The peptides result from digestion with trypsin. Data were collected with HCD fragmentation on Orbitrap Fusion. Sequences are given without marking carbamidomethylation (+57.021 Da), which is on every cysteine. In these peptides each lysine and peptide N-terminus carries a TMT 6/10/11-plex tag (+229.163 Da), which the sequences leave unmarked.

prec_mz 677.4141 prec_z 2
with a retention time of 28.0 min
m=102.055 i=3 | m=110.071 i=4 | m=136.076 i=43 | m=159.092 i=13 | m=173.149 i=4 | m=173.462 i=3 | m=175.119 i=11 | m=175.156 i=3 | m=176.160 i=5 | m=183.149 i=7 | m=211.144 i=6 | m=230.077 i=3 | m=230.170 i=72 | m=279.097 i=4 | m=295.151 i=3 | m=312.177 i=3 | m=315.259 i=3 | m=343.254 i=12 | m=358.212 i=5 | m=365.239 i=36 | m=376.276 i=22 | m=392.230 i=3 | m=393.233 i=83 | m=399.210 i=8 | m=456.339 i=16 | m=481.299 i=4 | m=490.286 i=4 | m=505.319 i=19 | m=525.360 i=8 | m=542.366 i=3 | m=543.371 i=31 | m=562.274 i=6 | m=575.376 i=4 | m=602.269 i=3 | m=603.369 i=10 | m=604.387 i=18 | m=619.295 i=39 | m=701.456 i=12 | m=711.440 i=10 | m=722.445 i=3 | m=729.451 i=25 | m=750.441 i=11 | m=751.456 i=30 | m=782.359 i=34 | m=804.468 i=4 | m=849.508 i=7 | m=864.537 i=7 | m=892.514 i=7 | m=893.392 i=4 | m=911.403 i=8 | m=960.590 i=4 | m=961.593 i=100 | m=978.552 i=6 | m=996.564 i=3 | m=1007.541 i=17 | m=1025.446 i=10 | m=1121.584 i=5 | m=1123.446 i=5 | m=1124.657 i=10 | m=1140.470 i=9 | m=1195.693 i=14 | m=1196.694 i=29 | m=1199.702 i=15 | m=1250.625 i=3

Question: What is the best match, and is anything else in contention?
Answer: YPIFVEK, probability 99%

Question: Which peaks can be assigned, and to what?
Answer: 102.06 imm(E); 136.08 imm(Y); 183.15 internal PI-CO; 211.14 internal PI; 230.17 whole tag; 358.21 internal PIF; 365.24 a1; 376.28 y1; 393.23 b1; 481.30 y6(2+); 490.29 b2; 505.32 y2; 575.38 a3; 603.37 b3; 604.39 y3; 722.45 a4; 750.44 b4; 751.46 y4; 849.51 b5; 864.54 y5; 961.59 y6; 978.55 b6